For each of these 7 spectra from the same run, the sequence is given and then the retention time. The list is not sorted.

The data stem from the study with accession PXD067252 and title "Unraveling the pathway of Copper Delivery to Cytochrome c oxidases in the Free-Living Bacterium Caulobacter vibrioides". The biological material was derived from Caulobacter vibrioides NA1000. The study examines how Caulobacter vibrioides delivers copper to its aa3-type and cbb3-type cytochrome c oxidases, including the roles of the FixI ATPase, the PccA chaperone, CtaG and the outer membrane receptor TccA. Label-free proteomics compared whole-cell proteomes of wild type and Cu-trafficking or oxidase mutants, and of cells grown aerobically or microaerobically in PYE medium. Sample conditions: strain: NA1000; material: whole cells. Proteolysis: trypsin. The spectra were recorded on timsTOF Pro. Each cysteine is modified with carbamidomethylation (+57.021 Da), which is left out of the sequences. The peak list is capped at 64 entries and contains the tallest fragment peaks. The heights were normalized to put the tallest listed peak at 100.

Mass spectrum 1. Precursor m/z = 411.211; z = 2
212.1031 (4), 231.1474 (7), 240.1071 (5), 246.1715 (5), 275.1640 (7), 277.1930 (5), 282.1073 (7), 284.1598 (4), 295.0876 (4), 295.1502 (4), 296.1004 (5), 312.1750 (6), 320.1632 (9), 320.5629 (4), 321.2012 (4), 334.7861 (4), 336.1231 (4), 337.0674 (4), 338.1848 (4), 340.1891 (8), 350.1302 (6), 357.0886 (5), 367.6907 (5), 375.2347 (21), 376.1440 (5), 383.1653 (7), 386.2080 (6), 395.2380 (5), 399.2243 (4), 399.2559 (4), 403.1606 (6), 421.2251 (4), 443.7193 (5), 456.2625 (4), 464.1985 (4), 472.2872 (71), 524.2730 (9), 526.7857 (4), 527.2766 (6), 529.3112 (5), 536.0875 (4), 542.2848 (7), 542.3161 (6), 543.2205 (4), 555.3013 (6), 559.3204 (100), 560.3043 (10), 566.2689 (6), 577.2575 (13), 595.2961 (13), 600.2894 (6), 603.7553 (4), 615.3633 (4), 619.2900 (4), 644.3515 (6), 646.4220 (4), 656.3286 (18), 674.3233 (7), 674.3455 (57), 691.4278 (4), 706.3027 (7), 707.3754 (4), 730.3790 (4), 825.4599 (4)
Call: FDSPVTR [confident, 98%]
Ion assignments:
  284.1598 internal SPV
  350.1302 b3+
  375.2347 y3+
  472.2872 y4+
  559.3204 y5+
  674.3455 y6+
tR = 21.8 min

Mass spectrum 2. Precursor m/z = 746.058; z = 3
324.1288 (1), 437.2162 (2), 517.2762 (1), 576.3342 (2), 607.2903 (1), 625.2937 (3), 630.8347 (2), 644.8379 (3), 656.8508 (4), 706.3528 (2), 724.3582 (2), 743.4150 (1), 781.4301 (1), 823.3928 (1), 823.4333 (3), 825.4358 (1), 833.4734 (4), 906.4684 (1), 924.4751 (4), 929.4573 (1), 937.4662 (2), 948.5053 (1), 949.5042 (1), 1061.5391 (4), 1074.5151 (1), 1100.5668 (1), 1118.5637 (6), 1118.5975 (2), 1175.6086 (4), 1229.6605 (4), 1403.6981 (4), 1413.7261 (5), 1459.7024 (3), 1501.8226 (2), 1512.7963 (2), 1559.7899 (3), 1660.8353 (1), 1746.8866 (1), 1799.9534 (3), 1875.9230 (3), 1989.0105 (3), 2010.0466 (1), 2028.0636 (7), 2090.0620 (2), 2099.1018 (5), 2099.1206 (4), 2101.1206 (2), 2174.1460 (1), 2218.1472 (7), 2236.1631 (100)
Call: HADLTSVVTHGGLDGVTSQLTK [confident, 99%]
Ion assignments:
  324.1288 b3+
  437.2162 b4+
  576.3342 y5+
  607.2903 b6-H2O+
  625.2937 b6+
  644.8379 b13++
  656.8508 y13++
  706.3528 b7-H2O+
  724.3582 b7+
  823.4333 b8+
  833.4734 y8+
  906.4684 b9-H2O+
  924.4751 b9+
  929.4573 b19-H2O++
  948.5053 y9+
  949.5042 y9+ M+1
  1061.5391 b10+
  1100.5668 b11-H2O+
  1118.5637 b11+
  1118.5975 y11+
  1175.6086 y12+
  1403.6981 b14+
  1413.7261 y14+
  1512.7963 y15+
  1559.7899 b16+
  1660.8353 b17+
  1799.9534 y18+
  1875.9230 b19+
  1989.0105 b20+
  2010.0466 y20-H2O+
  2028.0636 y20+
  2090.0620 b21+
  2099.1018 y21+
  2236.1631 precursor+
tR = 37.1 min

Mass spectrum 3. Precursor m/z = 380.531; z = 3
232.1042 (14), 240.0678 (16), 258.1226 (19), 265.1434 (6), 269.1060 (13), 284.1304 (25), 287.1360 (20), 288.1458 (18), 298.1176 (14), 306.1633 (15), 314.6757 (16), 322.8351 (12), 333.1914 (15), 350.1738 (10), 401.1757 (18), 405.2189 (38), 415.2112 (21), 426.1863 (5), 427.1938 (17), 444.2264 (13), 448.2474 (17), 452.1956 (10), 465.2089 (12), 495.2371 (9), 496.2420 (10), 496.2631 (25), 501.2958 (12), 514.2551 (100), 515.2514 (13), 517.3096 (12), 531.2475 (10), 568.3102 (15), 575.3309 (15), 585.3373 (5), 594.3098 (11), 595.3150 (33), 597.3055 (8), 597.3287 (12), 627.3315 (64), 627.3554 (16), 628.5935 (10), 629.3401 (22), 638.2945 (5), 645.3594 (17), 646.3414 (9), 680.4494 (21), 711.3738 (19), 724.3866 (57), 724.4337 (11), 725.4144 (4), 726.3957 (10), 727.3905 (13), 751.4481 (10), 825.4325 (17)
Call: WQTPLAHMR [confident, 99%]
Ion assignments:
  288.1458 y2-H2O+
  298.1176 b2-NH3+
  306.1633 y2+
  426.1863 y3-NH3+
  495.2371 b4-H2O+
  496.2420 y4-H2O+
  514.2551 y4+
  627.3315 y5+
  724.3866 y6+
  825.4325 y7+
tR = 29.9 min

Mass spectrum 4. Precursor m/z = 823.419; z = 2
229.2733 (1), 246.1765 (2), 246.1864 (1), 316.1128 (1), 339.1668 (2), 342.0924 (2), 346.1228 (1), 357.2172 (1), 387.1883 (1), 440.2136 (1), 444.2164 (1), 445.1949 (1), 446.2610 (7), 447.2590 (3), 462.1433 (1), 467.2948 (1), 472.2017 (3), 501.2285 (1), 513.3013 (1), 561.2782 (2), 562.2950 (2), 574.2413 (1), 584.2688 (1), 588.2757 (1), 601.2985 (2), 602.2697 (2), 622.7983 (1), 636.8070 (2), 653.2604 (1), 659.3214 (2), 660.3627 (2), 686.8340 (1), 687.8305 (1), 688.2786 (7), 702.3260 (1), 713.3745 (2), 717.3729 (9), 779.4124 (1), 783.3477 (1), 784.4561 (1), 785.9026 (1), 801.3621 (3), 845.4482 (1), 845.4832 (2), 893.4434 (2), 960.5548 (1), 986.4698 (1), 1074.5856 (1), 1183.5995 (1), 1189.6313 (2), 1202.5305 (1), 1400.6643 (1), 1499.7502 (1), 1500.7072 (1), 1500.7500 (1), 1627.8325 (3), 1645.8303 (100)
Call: AGVTEDDLKGVDAEVK [confident, 99%]
Ion assignments:
  246.1765 y2+
  316.1128 internal DAE
  346.1228 internal TED
  357.2172 y3-H2O+
  387.1883 internal GVTE
  440.2136 b5-H2O+
  445.1949 internal VTED
  446.2610 y4+
  561.2782 y5+
  659.3214 y12++
  660.3627 y6+
  688.2786 b7+
  717.3729 y7+
  783.3477 b8-H2O+
  801.3621 b8+
  845.4832 y8+
  986.4698 b10+
  1400.6643 b14+
  1499.7502 b15+
  1500.7500 y14-NH3+
  1645.8303 precursor+
tR = 28.3 min

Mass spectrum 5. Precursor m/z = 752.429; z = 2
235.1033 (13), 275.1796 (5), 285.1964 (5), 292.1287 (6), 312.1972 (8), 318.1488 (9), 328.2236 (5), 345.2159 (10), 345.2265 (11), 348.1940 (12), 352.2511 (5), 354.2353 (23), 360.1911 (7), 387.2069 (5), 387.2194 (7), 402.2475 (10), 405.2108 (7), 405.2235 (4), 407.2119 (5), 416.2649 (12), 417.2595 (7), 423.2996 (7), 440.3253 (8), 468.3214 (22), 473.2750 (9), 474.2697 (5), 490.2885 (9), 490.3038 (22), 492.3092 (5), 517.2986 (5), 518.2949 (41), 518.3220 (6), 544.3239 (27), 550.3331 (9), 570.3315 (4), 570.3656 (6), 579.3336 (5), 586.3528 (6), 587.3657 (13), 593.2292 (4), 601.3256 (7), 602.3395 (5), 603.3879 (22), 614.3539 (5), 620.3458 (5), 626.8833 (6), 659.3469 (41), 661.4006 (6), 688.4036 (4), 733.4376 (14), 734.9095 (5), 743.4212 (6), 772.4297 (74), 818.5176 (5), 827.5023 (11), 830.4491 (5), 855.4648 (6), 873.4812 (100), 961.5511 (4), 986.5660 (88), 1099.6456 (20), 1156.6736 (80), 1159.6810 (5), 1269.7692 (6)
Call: YALGLLTLDQAVAR [confident, 99%]
Ion assignments:
  235.1033 b2+
  328.2236 internal LLT
  345.2265 y3+
  348.1940 b3+
  387.2069 b4-H2O+
  405.2108 b4+
  416.2649 y4+
  490.3038 a5+
  518.2949 b5+
  544.3239 y5+
  550.3331 y10++
  570.3315 y11-NH3++
  659.3469 y6+
  743.4212 precursor-H2O++
  772.4297 y7+
  827.5023 b8-H2O+
  855.4648 y8-H2O+
  873.4812 y8+
  986.5660 y9+
  1099.6456 y10+
  1156.6736 y11+
  1269.7692 y12+
tR = 44.3 min

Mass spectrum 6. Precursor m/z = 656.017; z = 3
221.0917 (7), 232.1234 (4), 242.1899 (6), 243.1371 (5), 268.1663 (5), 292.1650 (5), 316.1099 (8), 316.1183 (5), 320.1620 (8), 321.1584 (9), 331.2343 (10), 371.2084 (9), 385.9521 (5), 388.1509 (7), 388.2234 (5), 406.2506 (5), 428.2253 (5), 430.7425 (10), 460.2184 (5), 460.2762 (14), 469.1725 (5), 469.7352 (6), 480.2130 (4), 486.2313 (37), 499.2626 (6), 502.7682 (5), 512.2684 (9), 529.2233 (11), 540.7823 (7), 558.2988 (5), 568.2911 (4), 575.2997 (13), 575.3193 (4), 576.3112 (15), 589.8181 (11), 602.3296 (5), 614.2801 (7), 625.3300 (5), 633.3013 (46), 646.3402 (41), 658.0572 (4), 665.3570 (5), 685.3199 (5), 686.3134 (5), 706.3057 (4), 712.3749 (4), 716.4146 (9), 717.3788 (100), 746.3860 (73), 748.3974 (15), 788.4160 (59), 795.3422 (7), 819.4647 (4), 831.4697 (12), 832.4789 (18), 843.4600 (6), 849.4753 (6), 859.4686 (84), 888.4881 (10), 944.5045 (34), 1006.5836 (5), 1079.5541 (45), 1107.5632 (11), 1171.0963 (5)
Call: RVDDFILYGVAAADEAIK [confident, 99%]
Ion assignments:
  221.0917 internal YG
  320.1620 internal YGV
  331.2343 y3+
  371.2084 b3+
  460.2762 y4+
  486.2313 b4+
  502.7682 b8-H2O++
  575.2997 y5+
  589.8181 b10++
  625.3300 b11++
  633.3013 b5+
  646.3402 y6+
  717.3788 y7+
  746.3860 b6+
  788.4160 y8+
  831.4697 a7+
  859.4686 b7+
  944.5045 y10+
  1079.5541 b9+
  1107.5632 y11+
tR = 45.6 min

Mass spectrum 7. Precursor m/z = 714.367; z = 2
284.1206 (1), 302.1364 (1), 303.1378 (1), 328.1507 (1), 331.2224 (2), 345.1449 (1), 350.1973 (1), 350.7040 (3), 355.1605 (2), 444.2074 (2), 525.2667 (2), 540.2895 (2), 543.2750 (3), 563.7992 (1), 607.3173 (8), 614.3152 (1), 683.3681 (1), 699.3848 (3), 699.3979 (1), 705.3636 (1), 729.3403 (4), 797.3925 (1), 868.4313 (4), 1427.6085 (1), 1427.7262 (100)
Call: VDSAAVADAAPERR [confident, 99%]
Ion assignments:
  284.1206 b3-H2O+
  302.1364 b3+
  331.2224 y2+
  355.1605 b4-H2O+
  444.2074 b5+
  525.2667 b6-H2O+
  540.2895 y4-NH3+
  543.2750 b6+
  563.7992 y11++
  607.3173 y12++
  614.3152 b7+
  699.3848 y6+
  705.3636 precursor-H2O++
  729.3403 b8+
  797.3925 y7-NH3+
  868.4313 y8-NH3+
  1427.7262 precursor+
tR = 19.1 min